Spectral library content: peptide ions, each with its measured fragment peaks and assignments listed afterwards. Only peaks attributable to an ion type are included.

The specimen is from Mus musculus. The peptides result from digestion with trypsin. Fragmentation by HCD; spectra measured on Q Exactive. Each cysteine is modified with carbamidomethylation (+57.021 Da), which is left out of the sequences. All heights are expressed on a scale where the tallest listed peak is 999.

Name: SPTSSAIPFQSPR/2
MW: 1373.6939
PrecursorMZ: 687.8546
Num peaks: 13
120.081 538 imm. F
157.096 183 a2+
158.092 133 y1-NH3+
175.119 999 y1+
185.091 219 b2+
255.145 622 y2-NH3+
272.170 284 y2+
644.337 250 b7+
731.385 833 y6+
915.513 130 y8+
1002.544 136 y9+
1089.569 200 y10+
1190.616 138 y11+
Confidence: 0.99

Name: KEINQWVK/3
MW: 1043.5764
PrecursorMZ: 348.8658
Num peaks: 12
129.102 999 y1-H2O+
130.086 425 y1-NH3+
147.113 546 y1+
159.092 223 imm. W
208.121 47 y3-NH3++
240.134 245 b2-H2O+
246.181 247 y2+
353.218 68 b3-H2O+
371.230 95 b3+
432.259 48 y3+
468.245 43 b4-NH3+
543.293 44 y4-NH3+
Confidence: 0.95

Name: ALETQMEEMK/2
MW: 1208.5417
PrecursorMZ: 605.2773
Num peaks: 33
129.102 245 y1-H2O+
130.087 113 y1-NH3+
147.113 201 y1+
157.134 999 a2+
185.128 378 b2+
212.103 52 int. TQ-H2O
213.087 91 int. ET-H2O
215.140 54 int. LE-CO
230.113 102 int. TQ
231.097 18 int. ET
233.096 38 int. ME-CO
243.134 20 int. LE
259.092 69 int. EE
260.142 22 y2-H2O+
261.090 87 int. ME
278.153 190 y2+
314.172 21 b3+
341.145 138 int. ETQ-H2O
359.157 47 int. ETQ
361.153 51 int. TQM
372.123 52 int. MEE-H2O
389.188 123 y3-H2O+
390.133 138 int. MEE
407.193 125 y3+
490.197 18 int. ETQM
536.237 144 y4+
667.278 196 y5+
777.327 46 y6-H2O+
778.314 112 y6-NH3+
795.340 50 y6+
896.388 180 y7+
1007.428 61 y8-H2O+
1025.430 126 y8+
Confidence: 0.99

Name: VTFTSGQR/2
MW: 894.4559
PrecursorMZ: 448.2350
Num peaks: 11
120.081 999 imm. F
158.094 37 y1-NH3+
173.129 124 a2+
175.119 192 y1+
183.113 35 b2-H2O+
201.123 64 b2+
286.151 23 y2-NH3+
360.203 26 y3+
548.279 182 y5+
695.348 242 y6+
796.392 94 y7+
Confidence: 0.99

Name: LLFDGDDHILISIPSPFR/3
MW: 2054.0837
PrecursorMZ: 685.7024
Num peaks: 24
120.081 246 imm. F
175.119 142 y1+
199.180 865 a2+
227.175 291 b2+
251.149 59 int. HI
253.092 55 int. DH
302.165 51 y5++
366.176 51 int. DHI
402.213 167 y3-NH3+
419.239 166 y3+
425.143 83 int. GDDH
506.274 83 y4+
585.312 56 y5-H2O+
586.301 132 y5-NH3+
603.325 999 y5+
716.412 123 y6+
803.441 529 y7+
885.409 81 a8+
913.406 319 b8+
916.528 392 y8+
1026.490 147 b9+
1029.609 684 y9+
1139.576 78 b10+
1142.694 215 y10+
Confidence: 0.99